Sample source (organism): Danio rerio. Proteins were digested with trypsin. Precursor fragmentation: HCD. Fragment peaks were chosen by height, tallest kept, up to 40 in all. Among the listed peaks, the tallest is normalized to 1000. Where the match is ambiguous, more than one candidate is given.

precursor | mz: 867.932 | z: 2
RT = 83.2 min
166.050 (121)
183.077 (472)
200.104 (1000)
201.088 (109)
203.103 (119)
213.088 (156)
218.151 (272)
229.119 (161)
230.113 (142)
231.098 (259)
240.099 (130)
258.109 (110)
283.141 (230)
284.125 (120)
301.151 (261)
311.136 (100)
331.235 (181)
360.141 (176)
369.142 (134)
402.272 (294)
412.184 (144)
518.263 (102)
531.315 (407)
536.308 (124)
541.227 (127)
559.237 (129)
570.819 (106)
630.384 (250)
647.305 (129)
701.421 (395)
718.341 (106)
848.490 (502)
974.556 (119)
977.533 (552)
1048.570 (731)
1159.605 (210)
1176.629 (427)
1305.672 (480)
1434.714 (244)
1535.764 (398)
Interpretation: AQTQ[Deamidated]EQAEFAVEALAK
Match confidence: very high, 99%
Modifications: deamidation on Q4; Elemental formula: C75H119N19O28; Theoretical neutral mass: 1733.8472 Da; Cleavages seen: 13 of 15; Neutral mass: 1733.849 Da; Residues the ladder does not order: A1-Q2, A15-K16
Explained peaks:
m/z 183.077: b2-NH3
m/z 200.104: b2
m/z 201.088: internal AE
m/z 203.103: internal TQ[Deamidated]-CO
m/z 213.088: internal TQ[Deamidated]-H2O
m/z 218.151: y2
m/z 229.119: internal VE
m/z 230.113: internal QT
m/z 231.098: internal TQ[Deamidated]
m/z 240.099: internal EQ-H2O
m/z 258.109: internal EQ
m/z 283.141: b3-H2O
m/z 284.125: b3-NH3
m/z 301.151: b3
m/z 331.235: y3
m/z 360.141: internal TQ[Deamidated]E
m/z 402.272: y4
m/z 412.184: b4-H2O
m/z 531.315: y5
m/z 541.227: b5-H2O
m/z 559.237: b5
m/z 630.384: y6
m/z 701.421: y7
m/z 848.490: y8
m/z 977.533: y9
m/z 1048.570: y10
m/z 1159.605: y11-NH3
m/z 1176.629: y11
m/z 1305.672: y12
m/z 1434.714: y13
m/z 1535.764: y14